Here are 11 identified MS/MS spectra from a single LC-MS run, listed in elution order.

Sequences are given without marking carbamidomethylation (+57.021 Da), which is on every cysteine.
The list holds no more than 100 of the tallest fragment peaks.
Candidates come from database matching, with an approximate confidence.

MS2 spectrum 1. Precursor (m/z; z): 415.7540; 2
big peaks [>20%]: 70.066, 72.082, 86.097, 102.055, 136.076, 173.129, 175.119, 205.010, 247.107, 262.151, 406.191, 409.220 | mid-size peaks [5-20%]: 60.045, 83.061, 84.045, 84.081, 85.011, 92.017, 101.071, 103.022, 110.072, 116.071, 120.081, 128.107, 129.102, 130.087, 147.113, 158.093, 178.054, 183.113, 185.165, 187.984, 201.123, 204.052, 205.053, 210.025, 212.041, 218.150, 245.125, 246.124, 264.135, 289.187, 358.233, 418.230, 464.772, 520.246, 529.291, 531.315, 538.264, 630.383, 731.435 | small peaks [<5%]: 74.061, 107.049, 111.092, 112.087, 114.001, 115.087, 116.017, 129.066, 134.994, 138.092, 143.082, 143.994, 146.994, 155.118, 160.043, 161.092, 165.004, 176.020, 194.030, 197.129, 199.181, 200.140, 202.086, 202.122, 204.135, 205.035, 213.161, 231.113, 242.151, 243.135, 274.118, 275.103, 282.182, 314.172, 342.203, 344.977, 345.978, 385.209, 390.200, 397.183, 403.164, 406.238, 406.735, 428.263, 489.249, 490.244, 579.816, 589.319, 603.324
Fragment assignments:
- y1, 147.113
- y2, 218.150
- y3, 289.187
- y4, 418.230
- y5, 531.315
- y6, 630.383
- y7, 731.435
- b2, 201.123
- y1-H2O, 129.102
- y1-NH3, 130.087
- y2-H2O, 200.140
- b2-H2O, 183.113
- b3-H2O, 282.182
- a2, 173.129
- int LEA, 314.172
- int VLE, 342.203
- int LEAA, 385.209
- imm(V), 72.082
- imm(T), 74.061
- imm(E-H2O), 84.045
- imm(K-NH3), 84.081
- imm(L/I), 86.097
- imm(E), 102.055
Putative peptide: VTVLEAAK (high, 99%)

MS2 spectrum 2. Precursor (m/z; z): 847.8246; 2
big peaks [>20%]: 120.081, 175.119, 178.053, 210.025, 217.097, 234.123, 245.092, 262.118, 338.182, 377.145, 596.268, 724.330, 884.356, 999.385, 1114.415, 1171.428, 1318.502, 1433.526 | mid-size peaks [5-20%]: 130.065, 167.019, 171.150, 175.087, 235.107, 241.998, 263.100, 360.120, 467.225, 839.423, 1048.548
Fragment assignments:
- y1, 175.119
- y2, 338.182
- y3, 467.225
- y4, 596.268
- y5, 724.330
- y6, 884.356
- y7, 999.385
- y8, 1114.415
- y9, 1171.428
- y10, 1318.502
- y11, 1433.526
- b2, 262.118
- b3, 377.145
- b2-NH3, 245.092
- b3-NH3, 360.120
- a2, 234.123
- int FD-CO, 235.107
- int FD, 263.100
- imm(F), 120.081
Putative peptide: NFDFGDDCQEEYR (high, 99%)

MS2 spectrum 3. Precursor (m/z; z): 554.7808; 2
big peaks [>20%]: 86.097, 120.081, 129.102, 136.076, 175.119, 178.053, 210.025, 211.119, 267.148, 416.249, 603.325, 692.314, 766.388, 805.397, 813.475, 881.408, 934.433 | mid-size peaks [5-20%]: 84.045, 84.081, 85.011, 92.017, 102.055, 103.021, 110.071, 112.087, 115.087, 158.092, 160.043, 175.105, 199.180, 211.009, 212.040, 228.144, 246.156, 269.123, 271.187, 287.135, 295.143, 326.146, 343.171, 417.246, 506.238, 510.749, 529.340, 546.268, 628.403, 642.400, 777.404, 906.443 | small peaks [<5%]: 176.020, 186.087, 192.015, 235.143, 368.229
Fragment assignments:
- y1, 175.119
- y3, 417.246
- y4, 603.325
- y5, 766.388
- y6, 881.408
- b2, 228.144
- b3, 343.171
- b4, 506.238
- b5, 692.314
- b6, 805.397
- b7, 934.433
- y1-NH3, 158.092
- y2-NH3, 287.135
- y7-NH3 2+, 510.749
- b2-NH3, 211.119
- b3-NH3, 326.146
- a6, 777.404
- a7, 906.443
- precursor-NH3 2+, 546.268
- imm(E-H2O), 84.045
- imm(L/I), 86.097
- imm(E), 102.055
- imm(R-NH3), 112.087
- imm(Y), 136.076
Putative peptide: ARDYWLER (high, 99%)

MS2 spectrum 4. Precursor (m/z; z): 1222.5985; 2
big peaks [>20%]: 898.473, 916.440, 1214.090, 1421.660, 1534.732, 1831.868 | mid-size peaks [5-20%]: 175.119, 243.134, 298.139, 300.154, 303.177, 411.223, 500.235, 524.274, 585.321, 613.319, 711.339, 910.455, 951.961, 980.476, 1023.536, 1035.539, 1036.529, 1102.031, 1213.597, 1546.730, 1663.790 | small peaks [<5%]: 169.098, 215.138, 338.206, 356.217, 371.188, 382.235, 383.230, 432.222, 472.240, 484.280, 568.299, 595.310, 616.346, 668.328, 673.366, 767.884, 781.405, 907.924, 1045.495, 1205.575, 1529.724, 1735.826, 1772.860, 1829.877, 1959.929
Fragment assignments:
- y1, 175.119
- y2, 303.177
- y3, 432.222
- y5, 616.346
- y6, 673.366
- y8, 898.473
- y9, 1035.539
- y12, 1421.660
- y12 2+, 711.339
- y13, 1534.732
- y13 2+, 767.884
- y14, 1663.790
- y16, 1831.868
- y16 2+, 916.440
- y17 2+, 951.961
- y18, 1959.929
- y18 2+, 980.476
- b2, 243.134
- b3, 356.217
- b6, 613.319
- b8, 781.405
- b9, 910.455
- b10, 1023.536
- b14, 1546.730
- y16-NH3 2+, 907.924
- b3-H2O, 338.206
- b5-H2O, 524.274
- b6-H2O, 595.310
- a2, 215.138
- a6, 585.321
- precursor-H2O 2+, 1213.597
- precursor-NH3 2+, 1214.090
- int AP, 169.098
- int PAE, 298.139
- int LEG, 300.154
- int PAEL, 411.223
Putative peptide: ELLEGAPAELPCEHPQGALEQR (high, 99%)

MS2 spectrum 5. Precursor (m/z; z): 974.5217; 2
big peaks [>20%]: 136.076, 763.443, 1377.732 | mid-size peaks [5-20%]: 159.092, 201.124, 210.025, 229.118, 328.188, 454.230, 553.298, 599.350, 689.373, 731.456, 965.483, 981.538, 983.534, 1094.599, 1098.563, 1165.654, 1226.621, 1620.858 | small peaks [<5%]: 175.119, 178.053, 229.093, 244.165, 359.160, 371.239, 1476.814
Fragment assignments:
- y9, 981.538
- y11, 1165.654
- y13, 1377.732
- y13 2+, 689.373
- y14, 1476.814
- y16, 1620.858
- b2, 229.118
- b3, 328.188
- b5-H2O, 454.230
- b6-H2O, 553.298
- a2, 201.124
- imm(Y), 136.076
Putative peptide: DLVGSVPDALGSTANYLKK (fairly high, 90%)

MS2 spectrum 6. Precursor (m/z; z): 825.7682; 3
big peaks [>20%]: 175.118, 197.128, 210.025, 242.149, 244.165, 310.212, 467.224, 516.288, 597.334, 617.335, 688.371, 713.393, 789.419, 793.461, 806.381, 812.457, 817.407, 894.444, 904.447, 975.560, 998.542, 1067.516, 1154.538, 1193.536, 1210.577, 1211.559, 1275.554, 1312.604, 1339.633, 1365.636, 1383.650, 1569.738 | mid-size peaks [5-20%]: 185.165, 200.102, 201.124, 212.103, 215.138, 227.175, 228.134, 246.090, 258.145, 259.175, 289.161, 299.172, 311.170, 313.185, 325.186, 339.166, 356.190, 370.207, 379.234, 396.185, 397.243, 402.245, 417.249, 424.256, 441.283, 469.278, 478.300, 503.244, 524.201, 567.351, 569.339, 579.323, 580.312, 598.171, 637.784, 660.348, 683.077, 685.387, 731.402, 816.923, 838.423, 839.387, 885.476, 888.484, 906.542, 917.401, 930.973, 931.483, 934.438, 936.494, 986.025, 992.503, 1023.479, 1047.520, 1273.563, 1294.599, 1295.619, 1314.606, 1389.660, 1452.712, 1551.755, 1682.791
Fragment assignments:
- y1, 175.118
- y2, 289.161
- y3, 402.245
- y4, 516.288
- y5, 617.335
- y6, 688.371
- y7, 789.419
- y8, 904.447
- y9, 1067.516
- y10, 1154.538
- y11, 1211.559
- y12, 1312.604
- y13, 1383.650
- y15, 1569.738
- b3, 242.149
- b4, 370.207
- b7, 597.334
- b9, 793.461
- b10, 906.542
- y12-H2O, 1294.599
- y13-H2O, 1365.636
- y18-H2O 2+, 930.973
- b6-NH3, 467.224
- b7-H2O, 579.323
- b7-NH3, 580.312
- b11-H2O, 975.560
- a7, 569.339
- int PV, 197.128
- int LS, 201.124
- int NL, 228.134
- int SVA, 258.145
- int LQG, 299.172
- int LPV, 310.212
- int ALQ, 313.185
- int GGLP, 325.186
- int LQGG, 356.190
- int PVLS, 397.243
- int PVLSVA, 567.351
Putative peptide: GALQGGLPVLSVATGSYDTATNLNR (high, 99%)

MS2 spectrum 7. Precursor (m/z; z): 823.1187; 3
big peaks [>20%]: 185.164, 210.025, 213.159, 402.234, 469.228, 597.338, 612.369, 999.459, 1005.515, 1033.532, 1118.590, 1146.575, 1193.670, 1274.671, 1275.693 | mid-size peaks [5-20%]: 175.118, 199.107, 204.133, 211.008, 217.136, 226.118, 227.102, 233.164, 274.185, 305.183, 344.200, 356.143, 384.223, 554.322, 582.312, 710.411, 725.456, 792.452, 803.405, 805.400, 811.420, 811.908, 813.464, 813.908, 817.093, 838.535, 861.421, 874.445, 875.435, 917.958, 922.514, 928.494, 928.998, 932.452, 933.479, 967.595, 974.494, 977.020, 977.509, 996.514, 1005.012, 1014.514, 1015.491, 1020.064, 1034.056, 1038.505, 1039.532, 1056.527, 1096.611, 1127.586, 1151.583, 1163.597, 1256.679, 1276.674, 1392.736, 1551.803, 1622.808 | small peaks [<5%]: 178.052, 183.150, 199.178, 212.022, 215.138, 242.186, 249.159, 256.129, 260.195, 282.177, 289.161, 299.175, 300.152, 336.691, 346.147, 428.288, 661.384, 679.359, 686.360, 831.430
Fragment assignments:
- y2, 204.133
- y3, 305.183
- y4, 402.234
- y6, 612.369
- y7, 725.456
- y8, 838.535
- y9, 967.595
- y10, 1096.611
- y11, 1193.670
- y11 2+, 597.338
- y12 2+, 661.384
- b7, 875.435
- b8, 932.452
- b10, 1146.575
- b11, 1274.671
- b12 2+, 686.360
- b16 2+, 928.494
- b17 2+, 977.020
- y4-H2O, 384.223
- y5-H2O 2+, 249.159
- b9-H2O, 1015.491
- b11-H2O, 1256.679
- a2, 233.164
- int PT, 199.107
- int TL, 215.138
- int PE, 227.102
- int LK, 242.186
- int PTG, 256.129
- int PEE, 356.143
- int PEEL, 469.228
- int PEELL, 582.312
- b16 2+ 13C, 928.998
Putative peptide: FLEEREAGTLKPEELLPIPTGK (high, 99%)

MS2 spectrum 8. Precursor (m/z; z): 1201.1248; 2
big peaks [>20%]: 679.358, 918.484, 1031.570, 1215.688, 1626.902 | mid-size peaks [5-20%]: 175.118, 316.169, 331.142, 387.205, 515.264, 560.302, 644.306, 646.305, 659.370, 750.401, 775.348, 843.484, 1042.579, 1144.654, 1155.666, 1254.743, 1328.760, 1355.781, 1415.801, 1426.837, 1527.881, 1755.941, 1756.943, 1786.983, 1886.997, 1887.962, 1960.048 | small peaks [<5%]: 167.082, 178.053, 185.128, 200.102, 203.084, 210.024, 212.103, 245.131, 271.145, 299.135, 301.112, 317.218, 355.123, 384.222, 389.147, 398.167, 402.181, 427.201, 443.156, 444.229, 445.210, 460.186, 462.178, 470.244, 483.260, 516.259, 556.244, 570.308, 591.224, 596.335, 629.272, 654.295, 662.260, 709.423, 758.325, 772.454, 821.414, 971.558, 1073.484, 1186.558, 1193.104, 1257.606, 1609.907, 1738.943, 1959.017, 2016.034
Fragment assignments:
- y1, 175.118
- y5, 679.358
- y6, 750.401
- y8, 918.484
- y9, 1031.570
- y10, 1144.654
- y11, 1215.688
- y12, 1328.760
- y13, 1415.801
- y15, 1626.902
- y16, 1755.941
- y17, 1886.997
- b2, 185.128
- b3, 316.169
- b4, 387.205
- b5, 515.264
- b6, 646.305
- b7, 775.348
- b10, 1073.484
- b11, 1186.558
- b12, 1257.606
- b6-NH3, 629.272
- b7-NH3, 758.325
- int AQ, 200.102
- int MA, 203.084
- int PN, 212.103
- int LM, 245.131
- int PNS, 299.135
- int MAQ, 331.142
- int QME, 389.147
- int LMAQ, 444.229
- int AQME, 460.186
- int PNSIAI, 596.335
- y16 13C, 1756.943
Putative peptide: ALMAQMEPNSIAILPAAPMYIR (high, 99%)
Likely co-fragmented peptide: ANDAAGDGTTTATVLAQAIVNEGLK (2+, m/z 1201.12): b3 301.112, y3 317.218, y5 560.302, y6 659.370, y7 772.454, y11 1155.666, y12 1254.743, y13 1355.781, y15 1527.881, y18 1786.983

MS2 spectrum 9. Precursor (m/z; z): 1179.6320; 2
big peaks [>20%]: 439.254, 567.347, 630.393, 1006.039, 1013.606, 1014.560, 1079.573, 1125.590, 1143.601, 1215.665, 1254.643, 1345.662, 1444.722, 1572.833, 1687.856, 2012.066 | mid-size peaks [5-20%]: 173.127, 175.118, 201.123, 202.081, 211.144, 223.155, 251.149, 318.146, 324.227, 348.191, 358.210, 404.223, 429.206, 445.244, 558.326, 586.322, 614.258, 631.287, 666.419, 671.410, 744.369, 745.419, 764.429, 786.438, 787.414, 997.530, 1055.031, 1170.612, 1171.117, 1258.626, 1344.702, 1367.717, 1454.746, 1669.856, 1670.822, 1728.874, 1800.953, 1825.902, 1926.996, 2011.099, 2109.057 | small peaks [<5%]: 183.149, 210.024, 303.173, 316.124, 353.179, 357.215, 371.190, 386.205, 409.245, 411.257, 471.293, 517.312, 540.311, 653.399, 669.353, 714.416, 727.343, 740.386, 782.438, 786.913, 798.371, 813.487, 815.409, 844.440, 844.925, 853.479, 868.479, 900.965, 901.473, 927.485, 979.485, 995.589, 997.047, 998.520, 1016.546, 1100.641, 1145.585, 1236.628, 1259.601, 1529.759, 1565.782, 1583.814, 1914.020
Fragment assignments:
- y1, 175.118
- y2, 303.173
- y3, 404.223
- y4, 517.312
- y5, 630.393
- y6, 745.419
- y9, 1014.560
- y10, 1143.601
- y11, 1258.626
- y12, 1345.662
- y13, 1444.722
- y14, 1572.833
- y14 2+, 786.913
- y15, 1687.856
- y15 2+, 844.440
- y16, 1800.953
- y16 2+, 900.965
- y17, 1914.020
- y18, 2011.099
- y18 2+, 1006.039
- y19 2+, 1079.573
- b2, 201.123
- b3, 348.191
- b4, 445.244
- b5, 558.326
- b6, 671.410
- b7, 786.438
- b9, 1013.606
- b10, 1100.641
- b11, 1215.665
- b12, 1344.702
- b16, 1728.874
- y9-NH3, 997.530
- y10-H2O, 1125.590
- y15-H2O, 1669.856
- y15-NH3, 1670.822
- y18-H2O 2+, 997.047
- b5-H2O, 540.311
- b6-H2O, 653.399
- b9-H2O, 995.589
- a2, 173.127
- precursor-H2O 2+, 1170.612
- precursor-NH3 2+, 1171.117
- int PL-CO, 183.149
- int PL, 211.144
- int PLL, 324.227
- int LDK, 357.215
- int IFP, 358.210
- int PLLD, 439.254
- int IFPL, 471.293
- int PLLDK, 567.347
- int PLLDKV, 666.419
- y16 2+ 13C, 901.473
Putative peptide: SIFPLLDKVSDEPTADLLTQR (high, 99%)

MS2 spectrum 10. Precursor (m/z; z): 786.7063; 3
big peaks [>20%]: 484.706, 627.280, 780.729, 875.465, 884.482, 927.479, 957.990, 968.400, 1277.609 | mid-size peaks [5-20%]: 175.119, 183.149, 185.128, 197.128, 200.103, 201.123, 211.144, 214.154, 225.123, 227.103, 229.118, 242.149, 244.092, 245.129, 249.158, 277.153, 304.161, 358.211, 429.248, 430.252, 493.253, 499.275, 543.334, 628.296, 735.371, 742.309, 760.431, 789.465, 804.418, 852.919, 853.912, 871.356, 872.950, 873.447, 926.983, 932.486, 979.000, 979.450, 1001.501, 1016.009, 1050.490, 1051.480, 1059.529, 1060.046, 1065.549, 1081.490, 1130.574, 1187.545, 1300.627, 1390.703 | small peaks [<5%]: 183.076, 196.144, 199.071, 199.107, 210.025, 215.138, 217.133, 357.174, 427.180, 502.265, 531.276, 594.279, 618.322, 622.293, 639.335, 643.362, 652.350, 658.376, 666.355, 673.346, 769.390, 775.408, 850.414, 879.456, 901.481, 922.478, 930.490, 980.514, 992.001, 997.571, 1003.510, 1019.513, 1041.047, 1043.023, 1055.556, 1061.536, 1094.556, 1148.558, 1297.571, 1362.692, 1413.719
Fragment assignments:
- y1, 175.119
- y2, 304.161
- y5, 627.280
- y6, 742.309
- y7, 871.356
- y8, 968.400
- y8 2+, 484.706
- y9, 1081.490
- y11, 1297.571
- b6, 760.431
- b7, 875.465
- b8, 1061.536
- b8 2+, 531.276
- b9, 1148.558
- b10, 1277.609
- b11, 1390.703
- y7-H2O 2+, 427.180
- b9-H2O, 1130.574
- b12-H2O 2+, 735.371
Putative peptide: TRIEFLDWSELPEDGHEER (high, 98%)

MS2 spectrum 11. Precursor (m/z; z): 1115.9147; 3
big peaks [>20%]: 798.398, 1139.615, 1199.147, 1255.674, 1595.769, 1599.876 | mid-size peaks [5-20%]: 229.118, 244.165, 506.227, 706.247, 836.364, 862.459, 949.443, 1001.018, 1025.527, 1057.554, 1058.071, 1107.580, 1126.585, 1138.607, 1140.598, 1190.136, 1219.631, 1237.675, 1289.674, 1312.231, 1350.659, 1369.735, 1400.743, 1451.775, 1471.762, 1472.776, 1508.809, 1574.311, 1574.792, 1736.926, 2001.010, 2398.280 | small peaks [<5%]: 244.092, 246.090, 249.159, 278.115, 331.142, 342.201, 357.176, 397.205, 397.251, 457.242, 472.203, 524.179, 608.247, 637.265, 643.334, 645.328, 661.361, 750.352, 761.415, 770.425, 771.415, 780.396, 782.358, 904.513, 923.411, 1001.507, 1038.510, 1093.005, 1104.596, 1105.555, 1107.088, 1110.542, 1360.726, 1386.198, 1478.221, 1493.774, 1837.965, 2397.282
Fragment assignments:
- y8, 904.513
- y14, 1599.876
- y15, 1736.926
- y16, 1837.965
- y17, 2001.010
- y17 2+, 1001.018
- y18 2+, 1057.554
- y19 2+, 1107.088
- y21, 2397.282
- y21 2+, 1199.147
- y22 2+, 1255.674
- y23 2+, 1312.231
- y24 2+, 1369.735
- b3, 331.142
- b5, 608.247
- b7, 836.364
- b8, 949.443
- y21-H2O 2+, 1190.136
- y24-H2O 2+, 1360.726
- b6-NH3, 706.247
- int DL, 229.118
- int MN, 246.090
- int NY, 278.115
- int DLI, 342.201
- int MNYD, 524.179
- y19 2+ 13C, 1107.580
- y21 13C, 2398.280
Putative peptide: AQMNYDLIPSVIYTHPEIAWVGKTEQTLK (fairly high, 90%)

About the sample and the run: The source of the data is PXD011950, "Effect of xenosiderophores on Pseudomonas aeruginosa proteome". The specimen is from Pseudomonas aeruginosa PAO1. The study asks how Pseudomonas aeruginosa changes its proteome when it senses siderophores made by other microbes (xenosiderophores). PAO1 was grown under iron starvation with or without different xenosiderophores, and cell lysates were analysed by shotgun proteomics in biological triplicates. The sample was digested using trypsin. MS used: Q Exactive.